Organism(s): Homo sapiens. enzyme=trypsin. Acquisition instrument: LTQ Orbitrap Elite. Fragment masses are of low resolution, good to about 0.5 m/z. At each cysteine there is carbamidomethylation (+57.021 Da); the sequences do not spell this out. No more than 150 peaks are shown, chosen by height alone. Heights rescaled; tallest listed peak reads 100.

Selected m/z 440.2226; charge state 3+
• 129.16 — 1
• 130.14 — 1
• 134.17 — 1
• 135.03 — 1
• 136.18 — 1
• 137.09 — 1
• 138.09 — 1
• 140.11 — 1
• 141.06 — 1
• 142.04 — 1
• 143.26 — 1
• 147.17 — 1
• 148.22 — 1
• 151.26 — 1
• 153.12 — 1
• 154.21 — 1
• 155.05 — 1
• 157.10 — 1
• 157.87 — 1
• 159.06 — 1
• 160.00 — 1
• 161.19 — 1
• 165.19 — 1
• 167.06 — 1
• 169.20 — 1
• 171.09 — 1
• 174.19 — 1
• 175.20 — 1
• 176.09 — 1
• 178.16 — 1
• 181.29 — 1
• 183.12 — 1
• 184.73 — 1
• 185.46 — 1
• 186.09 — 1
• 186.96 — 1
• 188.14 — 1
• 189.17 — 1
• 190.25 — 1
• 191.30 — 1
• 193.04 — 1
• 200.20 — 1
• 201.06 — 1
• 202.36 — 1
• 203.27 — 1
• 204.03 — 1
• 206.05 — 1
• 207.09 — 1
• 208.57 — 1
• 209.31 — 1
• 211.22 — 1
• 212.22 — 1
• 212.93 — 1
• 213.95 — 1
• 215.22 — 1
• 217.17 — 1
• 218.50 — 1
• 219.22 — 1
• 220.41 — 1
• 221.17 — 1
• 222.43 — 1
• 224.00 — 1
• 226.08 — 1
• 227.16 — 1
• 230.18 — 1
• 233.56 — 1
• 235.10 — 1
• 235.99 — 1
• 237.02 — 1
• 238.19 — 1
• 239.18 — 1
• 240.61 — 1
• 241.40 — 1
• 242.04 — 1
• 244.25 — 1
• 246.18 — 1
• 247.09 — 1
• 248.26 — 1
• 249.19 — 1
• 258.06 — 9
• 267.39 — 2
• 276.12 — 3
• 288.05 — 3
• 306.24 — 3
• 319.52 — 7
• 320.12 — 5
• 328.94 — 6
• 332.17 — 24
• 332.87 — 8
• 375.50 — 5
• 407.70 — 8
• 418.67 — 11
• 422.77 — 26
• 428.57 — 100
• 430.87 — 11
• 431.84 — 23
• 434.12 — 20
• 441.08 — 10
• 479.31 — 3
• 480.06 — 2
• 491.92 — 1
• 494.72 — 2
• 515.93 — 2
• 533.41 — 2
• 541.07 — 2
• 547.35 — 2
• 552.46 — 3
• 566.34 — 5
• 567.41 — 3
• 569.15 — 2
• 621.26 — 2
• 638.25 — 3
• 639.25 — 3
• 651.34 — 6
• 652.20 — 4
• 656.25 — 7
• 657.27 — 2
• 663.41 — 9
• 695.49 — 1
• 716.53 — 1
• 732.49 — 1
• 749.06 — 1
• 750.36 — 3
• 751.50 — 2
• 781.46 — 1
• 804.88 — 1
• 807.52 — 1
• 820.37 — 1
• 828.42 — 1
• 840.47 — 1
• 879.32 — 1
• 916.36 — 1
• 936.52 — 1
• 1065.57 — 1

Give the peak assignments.
479.31 y4, 566.34 y5 +S, 663.41 y6 +P, 332.17 y6 2+, 750.36 y7 +S, 552.46 y10 2+ +HSE, 569.15 b5, 656.25 b6 +S, 328.94 b6 2+, 638.25 b6-H2O, 434.12 prec-H2O 3+, 657.27 b6 M+1, 751.50 y7 M+1

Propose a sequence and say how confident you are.
QSHSESPSLQSK[+4.0251] (prob. 99%)

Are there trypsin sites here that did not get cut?
Missed sites: 0.